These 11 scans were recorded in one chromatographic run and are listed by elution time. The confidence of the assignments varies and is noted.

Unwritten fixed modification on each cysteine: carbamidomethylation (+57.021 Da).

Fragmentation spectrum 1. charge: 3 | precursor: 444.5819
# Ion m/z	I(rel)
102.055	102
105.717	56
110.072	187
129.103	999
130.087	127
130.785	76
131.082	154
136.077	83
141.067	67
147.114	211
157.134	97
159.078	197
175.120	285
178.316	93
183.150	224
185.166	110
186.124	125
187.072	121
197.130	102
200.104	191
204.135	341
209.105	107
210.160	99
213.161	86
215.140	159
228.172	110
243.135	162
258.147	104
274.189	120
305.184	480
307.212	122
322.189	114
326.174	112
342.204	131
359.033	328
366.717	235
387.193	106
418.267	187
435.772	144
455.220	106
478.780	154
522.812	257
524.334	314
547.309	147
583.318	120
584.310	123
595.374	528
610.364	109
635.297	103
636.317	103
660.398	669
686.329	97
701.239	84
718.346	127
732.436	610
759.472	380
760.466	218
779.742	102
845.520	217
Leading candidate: TGEAQIHAHLVR
ID confidence: very strong, 99%
Could also be: n/a
Annotated peaks: imm(E) at 102.055 | imm(H) at 110.072 | a2 at 131.082 | b2-H2O at 141.067 | b2 at 159.078 | y1 at 175.120 | y2 at 274.189 | int IHA at 322.189 | y6²⁺ at 366.717 | y8-NH3²⁺ at 478.780 | y9²⁺ at 522.812 | y4 at 524.334 | y5 at 595.374 | y6 at 732.436 | y7 at 845.520

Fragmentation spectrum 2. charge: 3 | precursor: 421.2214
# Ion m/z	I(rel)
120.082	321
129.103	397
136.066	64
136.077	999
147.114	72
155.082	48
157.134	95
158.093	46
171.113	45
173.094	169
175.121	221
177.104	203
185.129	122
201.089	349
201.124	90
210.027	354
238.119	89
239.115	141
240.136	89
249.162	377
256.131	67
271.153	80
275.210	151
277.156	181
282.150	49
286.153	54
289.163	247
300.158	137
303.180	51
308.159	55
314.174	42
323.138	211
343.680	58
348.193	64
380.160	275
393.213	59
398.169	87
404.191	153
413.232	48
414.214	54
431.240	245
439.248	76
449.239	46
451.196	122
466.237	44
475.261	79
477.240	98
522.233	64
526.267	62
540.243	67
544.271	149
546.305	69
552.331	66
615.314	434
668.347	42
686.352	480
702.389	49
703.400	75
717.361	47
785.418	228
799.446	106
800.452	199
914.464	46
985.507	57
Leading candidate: YLAEVAAGD(-18.01)DKK
ID confidence: weak, 45%
Could also be: YLAEVAAGDD(-18.01)KK, weak, 45%
These differ only in where the modification sits.
Annotated peaks, assuming the first: y1-H2O at 129.103 | imm(Y) at 136.077 | y1 at 147.114 | a2 at 249.162 | y2 at 275.210 | b2 at 277.156 | int AEV at 300.158 | y6²⁺ at 308.159 | int LAE at 314.174 | y7²⁺ at 343.680 | b3 at 348.193 | y8²⁺ at 393.213 | int GD(-18.01)DK at 398.169 | a4 at 449.239 | b4 at 477.240 | y5-H2O at 526.267 | y5 at 544.271 | y6 at 615.314 | y7-H2O at 668.347 | y7 at 686.352 | y8 at 785.418 | y9 at 914.464 | y10 at 985.507

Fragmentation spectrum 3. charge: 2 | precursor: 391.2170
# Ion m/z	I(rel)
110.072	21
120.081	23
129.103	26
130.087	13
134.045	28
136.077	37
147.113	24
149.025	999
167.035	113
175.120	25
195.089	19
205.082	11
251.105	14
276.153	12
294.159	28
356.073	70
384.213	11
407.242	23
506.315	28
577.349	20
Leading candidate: HGVIVAAD
ID confidence: strong, 90%
Could also be: n/a
Annotated peaks: imm(H) at 110.072 | y1 at 134.045 | b2 at 195.089 | y2 at 205.082 | b3 at 294.159 | b4 at 407.242 | b5 at 506.315 | b6 at 577.349

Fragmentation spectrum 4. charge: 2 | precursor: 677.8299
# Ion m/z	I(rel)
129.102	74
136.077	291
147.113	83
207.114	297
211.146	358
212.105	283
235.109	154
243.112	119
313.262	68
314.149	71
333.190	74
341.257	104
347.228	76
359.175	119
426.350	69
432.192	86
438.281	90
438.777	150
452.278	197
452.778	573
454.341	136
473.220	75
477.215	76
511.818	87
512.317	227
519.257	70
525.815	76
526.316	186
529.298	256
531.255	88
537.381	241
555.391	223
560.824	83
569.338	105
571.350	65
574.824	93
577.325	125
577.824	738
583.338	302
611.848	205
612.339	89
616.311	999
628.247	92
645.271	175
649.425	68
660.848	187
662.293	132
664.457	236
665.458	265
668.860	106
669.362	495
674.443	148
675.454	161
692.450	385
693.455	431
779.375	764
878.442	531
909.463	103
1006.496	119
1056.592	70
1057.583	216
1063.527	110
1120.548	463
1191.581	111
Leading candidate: YAGGQVYPGEASR
ID confidence: very strong, 99%
Could also be: n/a
Annotated peaks: imm(Y) at 136.077 | a2 at 207.114 | b2 at 235.109 | int GGQ at 243.112 | int AGGQ at 314.149 | y3 at 333.190 | b5 at 477.215 | y5 at 519.257 | y6 at 616.311 | y7 at 779.375 | y8 at 878.442 | y9 at 1006.496 | y10 at 1063.527 | y11 at 1120.548 | y12 at 1191.581

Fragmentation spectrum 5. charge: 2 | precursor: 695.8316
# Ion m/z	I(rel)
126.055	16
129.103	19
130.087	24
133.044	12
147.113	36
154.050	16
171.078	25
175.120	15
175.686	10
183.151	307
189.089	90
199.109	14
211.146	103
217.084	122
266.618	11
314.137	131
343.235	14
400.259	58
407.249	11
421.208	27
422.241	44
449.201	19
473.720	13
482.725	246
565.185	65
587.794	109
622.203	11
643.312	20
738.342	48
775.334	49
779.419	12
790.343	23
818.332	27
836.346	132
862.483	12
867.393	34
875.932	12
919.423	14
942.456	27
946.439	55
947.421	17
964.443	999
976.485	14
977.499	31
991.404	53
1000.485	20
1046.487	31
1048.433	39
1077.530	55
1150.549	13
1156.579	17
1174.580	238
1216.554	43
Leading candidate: SEPIPESNDGPVK with a sodium ion in place of a proton (+21.982 Da) (unlocalised)
ID confidence: strong, 90%
Could also be: n/a
Annotated peaks: y1-H2O at 129.103 | y1-NH3 at 130.087 | y1 at 147.113 | int PI-CO at 183.151 | a2 at 189.089 | int PI at 211.146 | b2 at 217.084 | b3 at 314.137 | y3 at 343.235 | y4 at 400.259 | y9-H2O²⁺ at 473.720 | y9²⁺ at 482.725 | y11²⁺ at 587.794 | y12-H2O²⁺ at 643.312 | y7 at 738.342 | y8 at 867.393 | y9-H2O at 946.439 | y9-NH3 at 947.421 | y9 at 964.443 | b9 at 991.404 | b10 at 1048.433 | y10 at 1077.530 | y11-H2O at 1156.579 | y11 at 1174.580

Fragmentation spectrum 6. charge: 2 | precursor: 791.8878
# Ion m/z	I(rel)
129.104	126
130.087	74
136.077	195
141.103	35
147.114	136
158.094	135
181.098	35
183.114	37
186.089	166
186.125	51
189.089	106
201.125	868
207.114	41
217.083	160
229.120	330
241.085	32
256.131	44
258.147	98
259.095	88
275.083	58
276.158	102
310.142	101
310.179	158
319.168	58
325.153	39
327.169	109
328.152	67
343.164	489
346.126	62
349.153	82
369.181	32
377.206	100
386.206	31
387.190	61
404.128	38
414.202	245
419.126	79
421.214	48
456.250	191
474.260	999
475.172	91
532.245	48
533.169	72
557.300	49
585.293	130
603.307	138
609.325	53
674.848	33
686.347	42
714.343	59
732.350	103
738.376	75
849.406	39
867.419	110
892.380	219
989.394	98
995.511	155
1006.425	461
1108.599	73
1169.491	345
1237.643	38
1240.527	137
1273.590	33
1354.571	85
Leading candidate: SEEQ(+0.98)LKEEGIEYK
ID confidence: very strong, 99%
Could also be: n/a
Annotated peaks: y1-H2O at 129.104 | y1-NH3 at 130.087 | imm(Y) at 136.077 | y1 at 147.114 | a2 at 189.089 | b2 at 217.083 | y2 at 310.179 | b3 at 346.126 | b7-H2O²⁺ at 414.202 | y3-H2O at 421.214 | b4 at 475.172 | y5 at 609.325 | y11-H2O²⁺ at 674.848 | y6 at 738.376 | y7-H2O at 849.406 | y7 at 867.419 | y8 at 995.511 | y9 at 1108.599 | y10 at 1237.643 | b11 at 1273.590

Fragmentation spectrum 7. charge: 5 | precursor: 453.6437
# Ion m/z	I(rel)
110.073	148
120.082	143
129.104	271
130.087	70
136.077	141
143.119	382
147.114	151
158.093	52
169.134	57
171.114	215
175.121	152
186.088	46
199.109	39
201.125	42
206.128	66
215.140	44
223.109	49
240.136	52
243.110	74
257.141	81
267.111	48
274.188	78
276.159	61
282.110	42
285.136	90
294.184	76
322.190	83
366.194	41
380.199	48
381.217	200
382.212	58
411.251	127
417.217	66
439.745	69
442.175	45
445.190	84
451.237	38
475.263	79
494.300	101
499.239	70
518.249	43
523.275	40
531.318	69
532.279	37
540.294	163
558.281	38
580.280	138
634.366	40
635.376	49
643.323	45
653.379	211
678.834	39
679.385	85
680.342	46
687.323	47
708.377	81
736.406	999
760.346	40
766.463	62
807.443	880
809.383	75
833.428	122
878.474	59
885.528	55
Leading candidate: HFVDSHHQ(+0.98)KPVNAIIEHVR
ID confidence: weak, 50%
Could also be: HFVDSHHQKPVN(+0.98)AIIEHVR, very weak, 25%; HFVDSHHQKPVNAIIEHVR via the M+1 peak, very weak, 10%
Annotated peaks, assuming the first: imm(H) at 110.073 | imm(F) at 120.082 | y1-NH3 at 158.093 | y1 at 175.121 | y3²⁺ at 206.128 | a2 at 257.141 | y2 at 274.188 | b2 at 285.136 | b3-H2O at 366.194 | int IEH at 380.199 | int PVNA at 382.212 | y3 at 411.251 | b4 at 499.239 | y4 at 540.294 | y5-H2O at 635.376 | y5 at 653.379 | y6 at 766.463

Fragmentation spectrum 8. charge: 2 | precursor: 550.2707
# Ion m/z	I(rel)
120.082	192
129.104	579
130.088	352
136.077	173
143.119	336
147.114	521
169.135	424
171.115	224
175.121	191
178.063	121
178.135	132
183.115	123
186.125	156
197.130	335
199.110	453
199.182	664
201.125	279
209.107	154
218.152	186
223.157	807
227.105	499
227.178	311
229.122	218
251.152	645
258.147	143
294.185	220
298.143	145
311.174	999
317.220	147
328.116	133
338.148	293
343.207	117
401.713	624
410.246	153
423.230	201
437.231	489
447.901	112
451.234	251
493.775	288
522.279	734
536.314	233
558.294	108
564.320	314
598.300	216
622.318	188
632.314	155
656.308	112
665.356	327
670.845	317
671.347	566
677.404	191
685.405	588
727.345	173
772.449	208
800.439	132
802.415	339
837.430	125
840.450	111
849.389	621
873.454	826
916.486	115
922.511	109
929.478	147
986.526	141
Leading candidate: HLPN(+0.98)DPMFK
ID confidence: strong, 95%
Could also be: n/a
Annotated peaks: imm(F) at 120.082 | y1-H2O at 129.104 | y1-NH3 at 130.088 | y1 at 147.114 | a2 at 223.157 | b2 at 251.152 | y2 at 294.185 | int PN(+0.98)D at 328.116 | y4 at 522.279 | y7 at 849.389

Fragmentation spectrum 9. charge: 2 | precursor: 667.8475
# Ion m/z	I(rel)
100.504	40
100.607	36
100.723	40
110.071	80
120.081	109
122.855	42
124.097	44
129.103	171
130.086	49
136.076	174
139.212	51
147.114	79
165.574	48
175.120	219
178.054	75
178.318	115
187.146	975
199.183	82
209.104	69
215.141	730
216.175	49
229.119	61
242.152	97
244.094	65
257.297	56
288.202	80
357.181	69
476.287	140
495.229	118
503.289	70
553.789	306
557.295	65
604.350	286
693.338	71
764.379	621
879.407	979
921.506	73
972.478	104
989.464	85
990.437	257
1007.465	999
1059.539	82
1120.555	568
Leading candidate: TLIQN(+0.98)CGASTIR
ID confidence: very strong, 99%
Could also be: n/a
Annotated peaks: y1 at 175.120 | a2 at 187.146 | b2 at 215.141 | int IQ at 242.152 | int QN(+0.98) at 244.094 | y2 at 288.202 | int IQN(+0.98) at 357.181 | y4 at 476.287 | y9-H2O²⁺ at 495.229 | y6 at 604.350 | y7 at 764.379 | y8 at 879.407 | y9-H2O at 989.464 | y9-NH3 at 990.437 | y9 at 1007.465 | y10 at 1120.555

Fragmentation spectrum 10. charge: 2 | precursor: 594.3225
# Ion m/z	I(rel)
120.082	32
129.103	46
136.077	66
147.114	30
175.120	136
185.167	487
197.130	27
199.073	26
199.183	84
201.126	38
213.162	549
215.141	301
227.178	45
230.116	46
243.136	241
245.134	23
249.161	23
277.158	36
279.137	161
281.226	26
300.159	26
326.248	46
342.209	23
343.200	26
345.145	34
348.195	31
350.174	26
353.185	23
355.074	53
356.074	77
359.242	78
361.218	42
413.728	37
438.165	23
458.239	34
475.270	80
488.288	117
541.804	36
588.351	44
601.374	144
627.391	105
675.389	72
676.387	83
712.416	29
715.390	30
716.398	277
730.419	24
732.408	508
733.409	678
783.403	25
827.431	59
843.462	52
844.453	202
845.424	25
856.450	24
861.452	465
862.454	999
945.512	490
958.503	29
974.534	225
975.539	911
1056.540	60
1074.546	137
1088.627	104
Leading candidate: IETQDIQ(+0.98)ALR
ID confidence: very strong, 99%
Could also be: n/a
Annotated peaks: y1 at 175.120 | a2 at 215.141 | b2 at 243.136 | y3-NH3 at 342.209 | int TQD at 345.145 | y3 at 359.242 | y7-H2O²⁺ at 413.728 | y4 at 488.288 | y5 at 601.374 | y6 at 716.398 | y7-NH3 at 827.431 | y7 at 844.453 | y8 at 945.512 | y9-H2O at 1056.540 | y9 at 1074.546

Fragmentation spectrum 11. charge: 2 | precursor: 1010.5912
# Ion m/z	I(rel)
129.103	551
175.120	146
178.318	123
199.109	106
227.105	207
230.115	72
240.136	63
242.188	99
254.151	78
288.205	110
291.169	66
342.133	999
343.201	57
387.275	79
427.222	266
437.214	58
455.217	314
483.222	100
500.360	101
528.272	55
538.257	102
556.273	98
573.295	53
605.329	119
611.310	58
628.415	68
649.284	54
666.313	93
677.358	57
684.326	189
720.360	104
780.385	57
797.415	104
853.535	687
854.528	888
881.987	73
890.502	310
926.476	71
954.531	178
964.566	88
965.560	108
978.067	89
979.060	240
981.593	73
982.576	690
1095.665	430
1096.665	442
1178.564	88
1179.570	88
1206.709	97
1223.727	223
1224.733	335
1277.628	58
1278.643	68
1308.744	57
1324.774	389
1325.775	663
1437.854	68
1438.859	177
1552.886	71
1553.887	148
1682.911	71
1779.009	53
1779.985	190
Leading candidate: LKPEDITQIQ(+0.98)PQQLVLR
ID confidence: weak, 45%
Could also be: LKPEDITQIQPQ(+0.98)QLVLR, weak, 40%
These differ only in where the modification sits.
Annotated peaks, assuming the first: y1 at 175.120 | b2 at 242.188 | y2 at 288.205 | int PED at 342.133 | int ITQ at 343.201 | y3 at 387.275 | int PEDI at 455.217 | int Q(+0.98)PQQ at 483.222 | y4 at 500.360 | y5 at 628.415 | int PEDITQ at 684.326 | y7 at 853.535 | y8-NH3 at 965.560 | y8 at 982.576 | y9 at 1095.665 | y9 13C at 1096.665 | y10-NH3 at 1206.709 | y10 at 1223.727 | y10 13C at 1224.733 | y11 at 1324.774 | y12 at 1437.854 | y13 at 1552.886

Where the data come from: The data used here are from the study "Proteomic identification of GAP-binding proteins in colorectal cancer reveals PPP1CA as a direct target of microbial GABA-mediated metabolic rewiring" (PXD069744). This sample is of Homo sapiens origin. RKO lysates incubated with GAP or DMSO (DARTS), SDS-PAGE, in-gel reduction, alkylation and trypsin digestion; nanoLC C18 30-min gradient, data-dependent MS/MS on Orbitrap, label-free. Sample conditions: strain: RKO; material: cell lysate; health: colorectal cancer; treatment: vehicle (DMSO). Proteins were cut into peptides with trypsin. MS2 spectra: HCD, acquired on Orbitrap Fusion Lumos.